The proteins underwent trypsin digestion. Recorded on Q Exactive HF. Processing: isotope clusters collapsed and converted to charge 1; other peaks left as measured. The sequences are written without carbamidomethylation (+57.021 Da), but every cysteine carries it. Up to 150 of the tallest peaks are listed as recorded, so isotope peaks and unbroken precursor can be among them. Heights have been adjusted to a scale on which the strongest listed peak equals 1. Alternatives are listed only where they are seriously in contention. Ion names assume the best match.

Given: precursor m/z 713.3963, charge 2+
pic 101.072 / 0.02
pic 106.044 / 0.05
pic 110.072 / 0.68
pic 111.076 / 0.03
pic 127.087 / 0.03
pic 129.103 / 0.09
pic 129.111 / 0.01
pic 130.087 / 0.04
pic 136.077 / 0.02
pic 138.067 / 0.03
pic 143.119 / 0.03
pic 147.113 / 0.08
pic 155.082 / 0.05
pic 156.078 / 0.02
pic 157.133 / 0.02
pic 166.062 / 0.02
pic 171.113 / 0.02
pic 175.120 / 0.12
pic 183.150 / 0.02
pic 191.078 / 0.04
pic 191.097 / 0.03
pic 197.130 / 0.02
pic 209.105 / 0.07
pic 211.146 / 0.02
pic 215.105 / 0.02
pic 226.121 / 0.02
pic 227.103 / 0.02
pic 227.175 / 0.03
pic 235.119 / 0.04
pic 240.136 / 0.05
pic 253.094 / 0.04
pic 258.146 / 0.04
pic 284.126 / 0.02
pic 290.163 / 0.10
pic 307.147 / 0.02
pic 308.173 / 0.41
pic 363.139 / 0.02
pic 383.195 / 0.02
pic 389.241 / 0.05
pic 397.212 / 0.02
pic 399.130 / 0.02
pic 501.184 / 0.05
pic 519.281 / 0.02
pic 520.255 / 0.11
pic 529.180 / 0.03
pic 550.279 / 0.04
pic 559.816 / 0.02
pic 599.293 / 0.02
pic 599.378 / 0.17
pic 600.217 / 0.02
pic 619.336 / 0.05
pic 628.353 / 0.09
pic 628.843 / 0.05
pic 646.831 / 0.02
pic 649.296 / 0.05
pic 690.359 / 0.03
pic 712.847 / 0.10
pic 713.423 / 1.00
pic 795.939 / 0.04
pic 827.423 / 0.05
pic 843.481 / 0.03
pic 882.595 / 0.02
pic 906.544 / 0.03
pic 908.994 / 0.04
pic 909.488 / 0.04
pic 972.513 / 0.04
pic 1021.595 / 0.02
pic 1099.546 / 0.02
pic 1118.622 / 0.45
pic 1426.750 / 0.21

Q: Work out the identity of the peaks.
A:
147.113  y1
389.241  y3
599.378  y5
906.544  y8
1118.622  y10
559.816  y10^2
171.113  b2
308.173  b3
520.255  b5
690.359  b7
827.423  b8
519.281  b10^2
129.103  y1-H2O
130.087  y1-NH3
258.146  y2-H2O
619.336  y11-H2O^2
290.163  b3-H2O
143.119  a2
183.150  int(PL-CO)
209.105  int(AH)
211.146  int(PL)
227.175  int(LL)
235.119  int(HP)
284.126  int(PDA)
383.195  int(PDAV)
110.072  immonium H
111.076  immonium H isotope

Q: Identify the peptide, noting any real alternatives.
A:
#1 VAHPDAVHPLLEK	99%

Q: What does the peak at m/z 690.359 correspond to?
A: Peak at m/z 690.359, assigned b7: the first 7 residues (VAHPDAV), charge 1+.

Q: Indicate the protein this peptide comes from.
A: Molecular chaperone Hsp90 (SRIMR7_16025, A0ABY3Z5E6), residues 587 to 599.

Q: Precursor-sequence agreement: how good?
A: Error +0.3 ppm vs. calculated m/z 713.3961.

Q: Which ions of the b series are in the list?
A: b2, b3, b5, b7, b8 and b10.